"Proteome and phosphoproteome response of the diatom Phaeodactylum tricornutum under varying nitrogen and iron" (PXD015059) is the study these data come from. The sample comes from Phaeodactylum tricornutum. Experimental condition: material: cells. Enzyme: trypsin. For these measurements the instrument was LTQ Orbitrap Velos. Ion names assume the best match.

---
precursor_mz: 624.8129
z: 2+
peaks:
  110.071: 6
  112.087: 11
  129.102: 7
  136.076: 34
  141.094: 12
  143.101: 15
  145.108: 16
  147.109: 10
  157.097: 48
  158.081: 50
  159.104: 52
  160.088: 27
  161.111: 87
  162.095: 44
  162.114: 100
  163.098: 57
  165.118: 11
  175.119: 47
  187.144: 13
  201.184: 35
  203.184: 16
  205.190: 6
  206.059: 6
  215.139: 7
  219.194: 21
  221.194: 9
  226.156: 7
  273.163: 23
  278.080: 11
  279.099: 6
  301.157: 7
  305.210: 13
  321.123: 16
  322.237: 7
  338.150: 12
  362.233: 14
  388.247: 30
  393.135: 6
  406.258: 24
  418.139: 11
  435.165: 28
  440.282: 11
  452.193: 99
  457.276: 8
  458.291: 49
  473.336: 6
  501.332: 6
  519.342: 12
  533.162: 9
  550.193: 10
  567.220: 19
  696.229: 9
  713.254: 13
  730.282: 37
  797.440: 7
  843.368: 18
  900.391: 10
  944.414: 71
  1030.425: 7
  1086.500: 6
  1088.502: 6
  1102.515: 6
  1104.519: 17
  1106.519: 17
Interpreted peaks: 175.119: y1 +R; 338.150: y2 +M[Dioxidation]; 452.193: y3 +N; 567.220: y4 +D; 730.282: y5 +Y; 843.368: y6 +I; 406.258: b1 +[iTRAQ8plex]-T; 519.342: b2 +I; 797.440: b4 +YD; 321.123: y2-NH3; 435.165: y3-NH3; 550.193: y4-NH3; 713.254: y5-NH3; 501.332: b2-H2O; 112.087: imm R-NH3; 136.076: imm Y
Interpretation: [iTRAQ8plex]-TIYDNM[Dioxidation]R
Estimated probability: 90%
Calculated monoisotopic mass: 1247.6123 Da
Mass error: -0.8 ppm
Matched intensity: 28%
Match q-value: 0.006
Protein's organism: Phaeodactylum tricornutum
Measured neutral mass: 1247.611 Da
Order not fixed by the main ion series: none